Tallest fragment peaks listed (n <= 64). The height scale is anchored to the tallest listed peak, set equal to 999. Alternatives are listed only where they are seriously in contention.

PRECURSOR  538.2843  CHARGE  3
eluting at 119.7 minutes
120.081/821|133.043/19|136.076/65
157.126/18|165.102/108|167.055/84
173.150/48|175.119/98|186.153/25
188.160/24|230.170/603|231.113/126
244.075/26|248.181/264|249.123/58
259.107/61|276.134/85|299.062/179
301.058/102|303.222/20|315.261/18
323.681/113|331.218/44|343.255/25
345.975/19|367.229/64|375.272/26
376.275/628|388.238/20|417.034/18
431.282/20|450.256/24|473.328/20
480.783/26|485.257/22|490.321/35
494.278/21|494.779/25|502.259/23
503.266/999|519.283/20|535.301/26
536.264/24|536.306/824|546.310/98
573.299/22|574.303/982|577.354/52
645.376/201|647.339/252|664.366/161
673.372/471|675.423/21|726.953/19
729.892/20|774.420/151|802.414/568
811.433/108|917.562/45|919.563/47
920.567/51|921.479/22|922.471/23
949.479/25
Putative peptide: [+229.1629]-TGDAVEFQC[+57.0215]K[+229.1629]
How sure: 99%
Formula: C64[13C]8H115N15[15N]2O22S; Bonds covered: 9 of 9
Marked peaks:
  376.28 y1
  536.31 y2
  664.37 y3
  811.43 y4
  331.22 b1
  388.24 b2
  503.27 b3
  574.30 b4
  673.37 b5
  802.41 b6
  949.48 b7
  519.28 y2-NH3
  647.34 y3-NH3
  922.47 y5-H2O
  485.26 b3-H2O
  303.22 a1
  546.31 a4
  645.38 a5
  774.42 a6
  276.13 int FQ
  120.08 imm(F)
  133.04 imm(C(cam))
  230.17 cleaved tag

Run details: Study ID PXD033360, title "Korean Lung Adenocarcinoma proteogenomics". Organism(s): Homo sapiens. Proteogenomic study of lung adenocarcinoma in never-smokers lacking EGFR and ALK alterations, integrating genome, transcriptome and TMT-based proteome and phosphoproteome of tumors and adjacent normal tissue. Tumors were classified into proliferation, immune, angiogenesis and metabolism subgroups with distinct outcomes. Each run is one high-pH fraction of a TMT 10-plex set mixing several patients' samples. Sample details: material: lung tissue; clinical group: never-smoker lung adenocarcinoma without EGFR or ALK alteration; extract: tryptic peptides, high-pH reversed-phase fraction, global proteome; fraction: 7. Enzyme used for proteolysis: trypsin. The fragmentation method was HCD, and the measurements were made on Q Exactive.